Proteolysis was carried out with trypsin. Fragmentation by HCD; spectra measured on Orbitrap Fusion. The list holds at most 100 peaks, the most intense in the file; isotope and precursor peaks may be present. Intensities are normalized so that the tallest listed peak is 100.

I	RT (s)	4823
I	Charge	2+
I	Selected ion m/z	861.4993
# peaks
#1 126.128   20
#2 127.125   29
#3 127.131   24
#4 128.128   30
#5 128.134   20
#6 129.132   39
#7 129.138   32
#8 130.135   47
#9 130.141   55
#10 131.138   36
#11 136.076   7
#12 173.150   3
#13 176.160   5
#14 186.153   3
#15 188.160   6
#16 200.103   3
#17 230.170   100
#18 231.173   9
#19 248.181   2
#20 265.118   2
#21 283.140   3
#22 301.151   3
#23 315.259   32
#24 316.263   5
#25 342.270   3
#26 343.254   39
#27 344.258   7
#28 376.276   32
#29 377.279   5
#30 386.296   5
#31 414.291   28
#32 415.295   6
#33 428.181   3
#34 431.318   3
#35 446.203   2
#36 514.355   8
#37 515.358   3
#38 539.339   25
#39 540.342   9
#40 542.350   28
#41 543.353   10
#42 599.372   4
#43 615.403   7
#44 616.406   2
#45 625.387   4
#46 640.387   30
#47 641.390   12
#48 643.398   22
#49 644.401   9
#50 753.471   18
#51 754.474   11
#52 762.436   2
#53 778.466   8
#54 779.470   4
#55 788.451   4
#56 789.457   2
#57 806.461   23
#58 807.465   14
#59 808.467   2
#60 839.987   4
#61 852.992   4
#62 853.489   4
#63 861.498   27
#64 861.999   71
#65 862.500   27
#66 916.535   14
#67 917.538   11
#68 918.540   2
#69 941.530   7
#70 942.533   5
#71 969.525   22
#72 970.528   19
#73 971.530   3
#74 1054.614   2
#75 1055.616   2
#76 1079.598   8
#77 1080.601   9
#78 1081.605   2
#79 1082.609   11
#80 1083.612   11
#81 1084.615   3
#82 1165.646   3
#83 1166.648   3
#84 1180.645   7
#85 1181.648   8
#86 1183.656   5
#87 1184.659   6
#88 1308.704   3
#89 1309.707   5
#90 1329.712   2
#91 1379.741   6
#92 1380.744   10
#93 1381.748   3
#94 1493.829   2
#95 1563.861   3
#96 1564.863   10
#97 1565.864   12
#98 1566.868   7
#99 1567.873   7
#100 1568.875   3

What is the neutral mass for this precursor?
Multiplying (m/z − 1.00728) by 2 gives a neutral mass of 1720.984 Da.

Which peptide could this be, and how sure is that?
  (+229.16)-IAQTYYLTYK(+229.16) - almost certain

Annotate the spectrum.
  376.276 y1 +K(+229.16)
  539.339 y2 +Y
  640.387 y3 +T
  753.471 y4 +L
  916.535 y5 +Y
  1079.598 y6 +Y
  1180.645 y7 +T
  1308.704 y8 +Q
  1379.741 y9 +A
  343.254 b1 +(+229.16)-I
  414.291 b2 +A
  542.350 b3 +Q
  643.398 b4 +T
  806.461 b5 +Y
  969.525 b6 +Y
  1082.609 b7 +L
  1183.656 b8 +T
  625.387 b4-H2O
  788.451 b5-H2O
  1165.646 b8-H2O
  315.259 a1
  386.296 a2
  514.355 a3
  615.403 a4
  778.466 a5
  941.530 a6
  1054.614 a7
  852.992 p-NH3++
  861.498 p++
  200.103 int AQ
  265.118 int TY
  283.140 int AQT-H2O
  301.151 int AQT
  428.181 int TYY
  136.076 Y immonium
  230.170 tag ion
  126.128 tag reporter
  127.125 tag reporter
  127.131 tag reporter
  128.128 tag reporter
  128.134 tag reporter
  129.132 tag reporter
  129.138 tag reporter
  130.135 tag reporter
  130.141 tag reporter
  131.138 tag reporter
  231.173 tag ion isotope
  316.263 a1 isotope
  344.258 b1 isotope
  377.279 y1 isotope
  415.295 b2 isotope
  515.358 a3 isotope
  540.342 y2 isotope
  543.353 b3 isotope
  616.406 a4 isotope
  641.390 y3 isotope
  644.401 b4 isotope
  754.474 y4 isotope
  779.470 a5 isotope
  789.457 b5-H2O isotope
  807.465 b5 isotope
  808.467 b5 2nd isotope
  853.489 p-NH3++ isotope
  917.538 y5 isotope
  918.540 y5 2nd isotope
  942.533 a6 isotope
  970.528 b6 isotope
  971.530 b6 2nd isotope
  1055.616 a7 isotope
  1080.601 y6 isotope
  1081.605 y6 2nd isotope
  1083.612 b7 isotope
  1084.615 b7 2nd isotope
  1166.648 b8-H2O isotope
  1181.648 y7 isotope
  1184.659 b8 isotope
  1309.707 y8 isotope
  1380.744 y9 isotope
  1381.748 y9 2nd isotope

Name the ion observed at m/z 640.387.
m/z: 640.387 | Ion: y3 | Description: the last 3 residues (TYK), charge 1+

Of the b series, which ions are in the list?
b1, b2, b3, b4, b5, b6, b7 and b8.

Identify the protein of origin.
Proteasome subunit alpha type-2 (Prosalpha2, P40301), residues 93 to 102.

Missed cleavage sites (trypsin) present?
No missed cleavages.